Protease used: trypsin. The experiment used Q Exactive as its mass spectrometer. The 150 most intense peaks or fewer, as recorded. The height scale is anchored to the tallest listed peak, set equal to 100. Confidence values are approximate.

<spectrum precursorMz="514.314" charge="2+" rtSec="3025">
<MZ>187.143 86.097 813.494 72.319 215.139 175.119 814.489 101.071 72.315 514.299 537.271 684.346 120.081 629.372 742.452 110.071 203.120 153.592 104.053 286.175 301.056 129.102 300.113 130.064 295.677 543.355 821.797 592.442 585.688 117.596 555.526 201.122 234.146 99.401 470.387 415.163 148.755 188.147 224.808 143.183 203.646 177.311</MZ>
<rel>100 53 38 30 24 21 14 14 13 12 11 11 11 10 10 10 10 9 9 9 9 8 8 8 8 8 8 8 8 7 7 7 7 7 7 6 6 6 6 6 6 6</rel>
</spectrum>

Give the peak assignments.
175.119 y1 +R, 629.372 y5, 742.452 y6 +L, 813.494 y7 +A, 215.139 b2 +TI, 286.175 b3 +A, 187.143 a2, 86.097 imm L/I, 101.071 imm Q, 188.147 a2 iso1

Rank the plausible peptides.
TIALNVQLR, probability 99%

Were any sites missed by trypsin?
No site was missed.

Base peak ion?
The identity of the m/z 187.143 peak is a2: the first 2 residues (TI), charge 1+, minus CO.

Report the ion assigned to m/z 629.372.
The signal at m/z 629.372 corresponds to y5, namely the last 5 residues (NVQLR), charge 1+.

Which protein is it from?
Uncharacterized protein (NITMOv2_1149, A0A0K2G9G4), residues 8 to 16.